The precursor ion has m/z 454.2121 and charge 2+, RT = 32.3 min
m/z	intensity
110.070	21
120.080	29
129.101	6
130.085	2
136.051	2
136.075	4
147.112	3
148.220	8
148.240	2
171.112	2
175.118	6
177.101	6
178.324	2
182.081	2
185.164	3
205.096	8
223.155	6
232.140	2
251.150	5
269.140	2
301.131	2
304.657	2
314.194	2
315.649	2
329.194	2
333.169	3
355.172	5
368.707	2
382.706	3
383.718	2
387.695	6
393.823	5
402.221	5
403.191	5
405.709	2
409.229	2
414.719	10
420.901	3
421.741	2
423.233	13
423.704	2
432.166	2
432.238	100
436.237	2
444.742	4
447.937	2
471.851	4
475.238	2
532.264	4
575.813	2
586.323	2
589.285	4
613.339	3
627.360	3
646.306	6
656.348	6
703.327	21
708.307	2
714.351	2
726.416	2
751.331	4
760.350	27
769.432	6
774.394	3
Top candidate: FGGGGGGWGR, very high, 99%
Elemental formula: C40H54N14O11
Theoretical neutral mass: 906.4096 Da
Intensity explained: 28%
Bond coverage: 8 of 9
Precursor neutral mass: 906.410 Da
Identified fragments: F immonium = 120.080, y9 = 760.350, y8 = 703.327, b2 = 205.096, y1 = 175.118, y7 = 646.306, a2 = 177.101, y5 = 532.264, y6 = 589.285, y4 = 475.238, b4-H2O = 301.131, y2 = 232.140

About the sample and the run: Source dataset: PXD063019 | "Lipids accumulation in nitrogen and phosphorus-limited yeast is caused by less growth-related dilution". The study's record names Yarrowia lipolytica and Rhodotorula toruloides. Sample details: strain: IFO0880; material: cells; method: label-free data-dependent acquisition, Orbitrap Fusion Lumos. Enzyme: trypsin. The fragmentation method was HCD.